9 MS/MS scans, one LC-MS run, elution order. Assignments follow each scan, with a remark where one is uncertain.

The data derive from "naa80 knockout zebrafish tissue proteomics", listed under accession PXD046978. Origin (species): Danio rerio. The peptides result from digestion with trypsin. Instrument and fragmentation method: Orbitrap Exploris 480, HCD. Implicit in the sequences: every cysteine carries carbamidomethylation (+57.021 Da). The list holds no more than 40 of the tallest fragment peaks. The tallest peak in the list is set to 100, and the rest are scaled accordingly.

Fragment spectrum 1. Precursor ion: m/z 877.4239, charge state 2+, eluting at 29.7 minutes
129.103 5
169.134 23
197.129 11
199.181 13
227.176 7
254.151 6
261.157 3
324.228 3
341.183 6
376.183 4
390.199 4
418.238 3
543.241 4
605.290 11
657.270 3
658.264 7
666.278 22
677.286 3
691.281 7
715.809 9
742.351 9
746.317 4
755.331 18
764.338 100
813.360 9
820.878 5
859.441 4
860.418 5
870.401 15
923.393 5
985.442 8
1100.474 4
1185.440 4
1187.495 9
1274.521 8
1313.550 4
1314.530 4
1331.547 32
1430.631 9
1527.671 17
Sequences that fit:
- LLPVGSSDDGAHSQNEK - 0.99
Explained peaks: y3 = 390.199 | y5 = 605.290 | y6 = 742.351 | y8 = 870.401 | y9 = 985.442 | y10 = 1100.474 | y11 = 1187.495 | y12 = 1274.521 | y13 = 1331.547 | y13^2 = 666.278 | y14 = 1430.631 | y14^2 = 715.809 | y15 = 1527.671 | y15^2 = 764.338 | y16^2 = 820.878 | b2 = 227.176 | b3 = 324.228 | y1-H2O = 129.103 | y13-H2O = 1313.550 | y13-NH3 = 1314.530 | y13-H2O^2 = 657.270 | y15-H2O^2 = 755.331 | a2 = 199.181 | internal-PV-CO = 169.134 | internal-PV = 197.129 | internal-PVG = 254.151 | internal-PVGS = 341.183 | internal-PVGSSD = 543.241

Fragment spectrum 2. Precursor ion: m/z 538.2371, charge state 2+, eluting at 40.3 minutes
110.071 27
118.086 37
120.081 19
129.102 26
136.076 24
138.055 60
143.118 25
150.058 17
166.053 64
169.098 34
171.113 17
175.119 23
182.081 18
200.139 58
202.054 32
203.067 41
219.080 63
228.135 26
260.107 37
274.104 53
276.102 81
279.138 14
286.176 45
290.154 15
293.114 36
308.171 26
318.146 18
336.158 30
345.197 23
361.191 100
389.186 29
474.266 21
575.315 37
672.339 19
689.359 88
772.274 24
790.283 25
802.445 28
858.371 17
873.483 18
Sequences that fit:
- GSGADADDTPAV - 0.55
Explained peaks: y1 = 118.086 | y3 = 286.176 | b9 = 790.283 | y2-H2O = 171.113 | b9-H2O = 772.274

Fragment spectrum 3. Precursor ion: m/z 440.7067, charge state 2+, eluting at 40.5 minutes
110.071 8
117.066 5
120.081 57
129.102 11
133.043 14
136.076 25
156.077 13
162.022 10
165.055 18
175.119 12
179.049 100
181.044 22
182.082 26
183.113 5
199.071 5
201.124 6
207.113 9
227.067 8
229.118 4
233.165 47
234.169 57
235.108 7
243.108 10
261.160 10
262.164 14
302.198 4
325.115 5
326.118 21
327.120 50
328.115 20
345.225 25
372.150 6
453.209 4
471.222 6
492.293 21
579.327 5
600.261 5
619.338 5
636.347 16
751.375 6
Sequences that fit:
- EVNQEVY - 0.80
Explained peaks: y1 = 182.082 | y6 = 751.375 | b2 = 229.118 | b4 = 471.222 | b5 = 600.261 | b4-H2O = 453.209 | a2 = 201.124 | imm. Y = 136.076

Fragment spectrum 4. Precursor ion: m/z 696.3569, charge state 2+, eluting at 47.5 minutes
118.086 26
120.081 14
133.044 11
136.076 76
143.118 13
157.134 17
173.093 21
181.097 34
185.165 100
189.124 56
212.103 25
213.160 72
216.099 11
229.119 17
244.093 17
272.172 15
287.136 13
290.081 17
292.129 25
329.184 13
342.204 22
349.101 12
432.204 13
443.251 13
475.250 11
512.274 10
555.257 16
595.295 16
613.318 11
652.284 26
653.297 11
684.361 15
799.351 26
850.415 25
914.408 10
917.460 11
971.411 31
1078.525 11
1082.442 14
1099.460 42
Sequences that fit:
- LVETSTASGAQGTAV - 0.90
Explained peaks: y1 = 118.086 | y2 = 189.124 | y5 = 475.250 | b2 = 213.160 | b3 = 342.204 | b4 = 443.251 | b10 = 917.460 | y4-H2O = 329.184 | b5-H2O = 512.274 | b6-H2O = 613.318 | b7-H2O = 684.361 | a2 = 185.165 | internal-ASG = 216.099 | internal-QGT = 287.136

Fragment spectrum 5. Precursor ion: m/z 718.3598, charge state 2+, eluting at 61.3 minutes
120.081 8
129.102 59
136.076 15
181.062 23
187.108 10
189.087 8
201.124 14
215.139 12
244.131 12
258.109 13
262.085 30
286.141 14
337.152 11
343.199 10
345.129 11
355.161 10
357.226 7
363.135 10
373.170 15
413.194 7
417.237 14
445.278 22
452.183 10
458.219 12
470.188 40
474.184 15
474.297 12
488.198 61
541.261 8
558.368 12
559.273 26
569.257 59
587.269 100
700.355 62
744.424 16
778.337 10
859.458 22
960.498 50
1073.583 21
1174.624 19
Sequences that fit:
- NM(+15.99)TLTDGEIGQLK - 0.99
Explained peaks: y4 = 445.278 | y5 = 558.368 | y7 = 744.424 | y8 = 859.458 | y9 = 960.498 | y10 = 1073.583 | y11 = 1174.624 | b2 = 262.085 | b3 = 363.135 | y1-H2O = 129.102 | b3-H2O = 345.129

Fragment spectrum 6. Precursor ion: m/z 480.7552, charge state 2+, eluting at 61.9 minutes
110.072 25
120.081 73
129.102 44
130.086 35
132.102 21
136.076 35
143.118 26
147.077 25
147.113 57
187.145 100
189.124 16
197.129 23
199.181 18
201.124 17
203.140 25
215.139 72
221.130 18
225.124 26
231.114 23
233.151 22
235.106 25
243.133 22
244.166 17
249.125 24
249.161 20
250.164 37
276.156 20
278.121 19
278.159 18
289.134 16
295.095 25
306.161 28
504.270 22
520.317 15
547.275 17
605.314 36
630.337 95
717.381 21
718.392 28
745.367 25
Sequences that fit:
- TLDPDATVK with an M+1 precursor - 0.30
Explained peaks: y1 = 147.113 | y6 = 630.337 | y7 = 745.367 | b2 = 215.139 | y1-H2O = 129.102 | y1-NH3 = 130.086 | y4-NH3^2 = 201.124 | b2-H2O = 197.129 | a2 = 187.145

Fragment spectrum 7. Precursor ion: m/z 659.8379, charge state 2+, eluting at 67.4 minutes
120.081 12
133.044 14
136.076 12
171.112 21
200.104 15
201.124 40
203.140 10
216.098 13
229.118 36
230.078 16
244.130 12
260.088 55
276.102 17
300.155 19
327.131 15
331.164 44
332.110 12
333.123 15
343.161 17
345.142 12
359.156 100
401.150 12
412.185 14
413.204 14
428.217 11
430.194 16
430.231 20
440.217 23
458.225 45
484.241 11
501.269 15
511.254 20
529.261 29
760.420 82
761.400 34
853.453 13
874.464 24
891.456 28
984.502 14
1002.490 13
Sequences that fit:
- DLAQMPSGTTGLK - 0.80
Explained peaks: y8 = 760.420 | y9 = 891.456 | b2 = 229.118 | b3 = 300.155 | b4 = 428.217 | y10-NH3 = 1002.490 | a2 = 201.124 | internal-PSGT = 343.161

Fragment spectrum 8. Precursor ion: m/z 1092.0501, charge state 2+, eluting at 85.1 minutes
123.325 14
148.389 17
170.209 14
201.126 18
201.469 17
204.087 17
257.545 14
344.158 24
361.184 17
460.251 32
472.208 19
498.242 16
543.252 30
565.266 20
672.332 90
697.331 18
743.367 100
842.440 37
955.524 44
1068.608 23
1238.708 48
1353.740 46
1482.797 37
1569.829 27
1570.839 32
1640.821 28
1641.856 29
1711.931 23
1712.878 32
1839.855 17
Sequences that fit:
- AGSQQAASEN(+0.98)GIIIVAPDTSPR - 0.99
Explained peaks: y4 = 460.251 | y6 = 672.332 | y7 = 743.367 | y8 = 842.440 | y9 = 955.524 | y10 = 1068.608 | y12 = 1238.708 | y13 = 1353.740 | y14 = 1482.797 | y15 = 1569.829 | b4 = 344.158 | b5 = 472.208 | b6 = 543.252 | y15 iso1 = 1570.839

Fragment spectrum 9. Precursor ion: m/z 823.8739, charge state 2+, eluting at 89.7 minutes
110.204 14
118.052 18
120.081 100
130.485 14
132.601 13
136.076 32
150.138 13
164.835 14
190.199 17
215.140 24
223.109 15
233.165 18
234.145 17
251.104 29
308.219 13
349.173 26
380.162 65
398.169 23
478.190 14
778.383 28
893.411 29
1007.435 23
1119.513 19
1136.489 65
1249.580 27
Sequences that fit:
- YSFIENN(+0.98)GCLVDSK - 0.98
Explained peaks: y2 = 234.145 | y3 = 349.173 | y7 = 778.383 | y8 = 893.411 | y9 = 1007.435 | y10 = 1136.489 | y11 = 1249.580 | b2 = 251.104 | b3 = 398.169 | b3-H2O = 380.162 | a2 = 223.109 | imm. F = 120.081 | imm. Y = 136.076